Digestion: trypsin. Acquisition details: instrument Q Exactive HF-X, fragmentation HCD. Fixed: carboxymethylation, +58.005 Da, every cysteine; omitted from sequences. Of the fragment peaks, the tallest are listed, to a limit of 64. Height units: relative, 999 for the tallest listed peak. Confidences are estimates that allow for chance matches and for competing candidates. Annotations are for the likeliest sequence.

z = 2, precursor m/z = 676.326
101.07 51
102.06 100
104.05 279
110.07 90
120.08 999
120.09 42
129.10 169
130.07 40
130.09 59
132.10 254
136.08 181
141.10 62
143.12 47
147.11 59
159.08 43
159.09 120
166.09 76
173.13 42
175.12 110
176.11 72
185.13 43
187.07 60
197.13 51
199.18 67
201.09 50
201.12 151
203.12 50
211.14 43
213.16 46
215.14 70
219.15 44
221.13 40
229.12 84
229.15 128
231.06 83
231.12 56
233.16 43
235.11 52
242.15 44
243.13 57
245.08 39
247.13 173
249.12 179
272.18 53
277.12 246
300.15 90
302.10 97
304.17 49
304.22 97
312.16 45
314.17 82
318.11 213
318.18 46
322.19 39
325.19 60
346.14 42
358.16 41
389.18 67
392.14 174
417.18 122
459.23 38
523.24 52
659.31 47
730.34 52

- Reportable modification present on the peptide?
  No modifications to list.

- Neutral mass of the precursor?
  1350.637 Da. Working: subtract the proton mass 1.00728 from the m/z, then multiply by 2.

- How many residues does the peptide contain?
  12 residues long.

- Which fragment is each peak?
  E immonium	102.06
M immonium	104.05
F immonium	120.08
y1+	132.10
a2+	159.08
b2+	187.07
y2-H2O+	229.12
y2+	247.13
int. EAV	300.15
int. IEA	314.17
b3+	318.11
int. AVF	318.18
int. DMV	346.14
y3-H2O+	358.16
a4+	389.18
int. FED	392.14
b4+	417.18
int. DMVI	459.23
y4+	523.24
b6+	659.31
b7+	730.34

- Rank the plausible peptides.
  ADMVIEAVFEDL
Est. probability: 99%

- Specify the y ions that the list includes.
  y1, y2 and y4.

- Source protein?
  Trifunctional enzyme subunit alpha, mitochondrial (Hadha, Q8BMS1, Mus musculus), residues 441 to 452 (other genes whose proteins hold it: 1).

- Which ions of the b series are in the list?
  b2, b3, b4, b6 and b7.